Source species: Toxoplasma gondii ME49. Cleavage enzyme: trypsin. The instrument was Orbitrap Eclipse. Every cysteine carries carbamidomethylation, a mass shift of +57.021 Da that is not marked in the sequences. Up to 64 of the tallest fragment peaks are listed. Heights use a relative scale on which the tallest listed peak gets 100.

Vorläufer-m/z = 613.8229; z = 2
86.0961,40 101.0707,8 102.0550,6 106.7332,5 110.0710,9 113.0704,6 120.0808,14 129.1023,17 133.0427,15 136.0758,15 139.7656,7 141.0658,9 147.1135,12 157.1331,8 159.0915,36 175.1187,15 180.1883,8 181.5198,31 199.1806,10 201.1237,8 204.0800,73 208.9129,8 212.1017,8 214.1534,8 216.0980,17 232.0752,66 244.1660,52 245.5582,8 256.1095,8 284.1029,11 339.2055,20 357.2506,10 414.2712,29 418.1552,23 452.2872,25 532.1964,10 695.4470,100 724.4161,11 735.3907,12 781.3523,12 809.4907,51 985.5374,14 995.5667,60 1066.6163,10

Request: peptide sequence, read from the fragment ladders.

Precursor at m/z 613.8229 and 2+, hence neutral mass 1225.631 Da.

y series, read from the C-terminus, starting from water plus a proton (19.018):
y1 147.1135: +128.0957 = K
y2 244.1660: +97.0525 = P
y3 357.2506: +113.0846 = L/I
y4 414.2712: +57.0206 = G
y 695.4470: +281.1758 = a stretch of undetermined residues
y 809.4907: +114.0437 = N
y 995.5667: +186.0760 = W
y 1066.6163: +71.0496 = A
From: last y ion; to: whole peptide (MH+); difference: 160.02 = C(+57.02)

b series read N-terminus first; origin at a proton (1.007):
b2 232.0752: +231.0679 = a gap, perhaps A + C(+57.02)
b3 418.1552: +186.0800 = W
b4 532.1964: +114.0412 = N

Sequence with mass gaps: CAWN[gap 281.1758]GLPK. I and L are not distinguished.

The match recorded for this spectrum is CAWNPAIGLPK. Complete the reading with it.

281.1758: PAI, 281.174 by calculation
Peptide mass: 1225.628 Da (calculated).

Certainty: 0.99
Explained peaks:
y7: 695.45
a2: 204.08
b2: 232.08
y9: 995.57
y2: 244.17
y8: 809.49
imm. L/I: 86.10
imm. W: 159.09
y4: 414.27
internal-PAIGL: 452.29
b3: 418.16
internal-PAIG: 339.21
y1-H2O: 129.10
a1: 133.04
y1: 147.11
y10: 1066.62
b4: 532.20
y3: 357.25
internal-NP: 212.10